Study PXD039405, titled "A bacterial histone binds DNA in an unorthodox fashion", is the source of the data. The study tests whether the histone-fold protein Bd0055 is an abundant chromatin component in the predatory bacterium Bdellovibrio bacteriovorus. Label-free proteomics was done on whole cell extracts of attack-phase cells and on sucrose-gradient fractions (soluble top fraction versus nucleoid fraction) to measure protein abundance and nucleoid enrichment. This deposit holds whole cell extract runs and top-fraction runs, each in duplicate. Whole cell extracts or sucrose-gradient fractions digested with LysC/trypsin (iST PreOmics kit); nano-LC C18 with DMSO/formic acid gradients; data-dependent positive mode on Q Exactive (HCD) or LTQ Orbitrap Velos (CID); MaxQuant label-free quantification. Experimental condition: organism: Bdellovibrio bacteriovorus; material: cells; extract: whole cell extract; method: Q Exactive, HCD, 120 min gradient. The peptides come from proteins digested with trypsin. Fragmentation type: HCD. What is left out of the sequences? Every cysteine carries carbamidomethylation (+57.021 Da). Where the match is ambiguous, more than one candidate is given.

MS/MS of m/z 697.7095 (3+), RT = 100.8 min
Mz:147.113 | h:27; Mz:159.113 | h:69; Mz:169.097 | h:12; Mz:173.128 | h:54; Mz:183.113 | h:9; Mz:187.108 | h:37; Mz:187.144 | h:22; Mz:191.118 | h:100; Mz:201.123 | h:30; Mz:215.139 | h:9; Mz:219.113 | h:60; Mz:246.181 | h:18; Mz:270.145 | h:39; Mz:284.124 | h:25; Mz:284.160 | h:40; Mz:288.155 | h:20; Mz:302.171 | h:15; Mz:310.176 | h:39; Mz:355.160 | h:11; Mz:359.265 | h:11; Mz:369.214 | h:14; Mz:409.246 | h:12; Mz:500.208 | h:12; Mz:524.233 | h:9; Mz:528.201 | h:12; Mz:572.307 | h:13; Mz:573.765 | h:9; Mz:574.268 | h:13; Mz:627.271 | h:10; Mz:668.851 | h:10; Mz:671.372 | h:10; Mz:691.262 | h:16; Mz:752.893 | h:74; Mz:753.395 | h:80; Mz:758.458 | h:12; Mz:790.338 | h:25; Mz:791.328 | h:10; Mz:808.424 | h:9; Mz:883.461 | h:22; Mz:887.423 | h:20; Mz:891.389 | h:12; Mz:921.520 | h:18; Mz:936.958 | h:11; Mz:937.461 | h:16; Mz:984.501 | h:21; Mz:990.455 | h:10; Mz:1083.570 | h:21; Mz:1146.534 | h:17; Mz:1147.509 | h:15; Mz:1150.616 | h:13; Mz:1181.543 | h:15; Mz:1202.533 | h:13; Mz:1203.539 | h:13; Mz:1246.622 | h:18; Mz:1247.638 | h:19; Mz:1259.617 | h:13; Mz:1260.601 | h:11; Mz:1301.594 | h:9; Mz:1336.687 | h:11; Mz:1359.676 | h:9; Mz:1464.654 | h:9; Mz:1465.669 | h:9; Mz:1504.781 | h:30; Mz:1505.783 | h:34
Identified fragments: 147.113 is y1, 246.181 is y2, 359.265 is y3, 758.458 is y6, 921.520 is y7, 1150.616 is y9, 1336.687 is y11, 668.851 is y11(2+), 1504.781 is y13, 752.893 is y13(2+), 187.108 is b2, 288.155 is b3, 169.097 is b2-H2O, 270.145 is b3-H2O, 369.214 is b4-H2O, 159.113 is a2, 284.124 is int PAD, 284.160 is int TVT-H2O, 302.171 is int TVT, 355.160 is int PADA, 753.395 is y13(2+) 13C, 1505.783 is y13 13C
First choice: SVTVTVPADATQYHYVIVK
Match probability: 99%
Elemental formula: C96H151N23O29; Calculated monoisotopic mass: 2090.1048 Da; Precursor error: +0.9 ppm; Share of listed intensity explained: 44%; Bonds covered: 10 of 18; Protein match: Putative hemagglutinin/hemolysin-related protein (Bd0209, Q6MR86); Residues: 254-272; Precursor neutral mass: 2090.107 Da
Probably mixed in: AFVSSDTHYVTPDVYVYK (3+), giving 219.113 is b2, 310.176 is y2, 409.246 is y3, 572.307 is y4, 671.372 is y5, 883.461 is y7, 984.501 is y8, 1083.570 is y9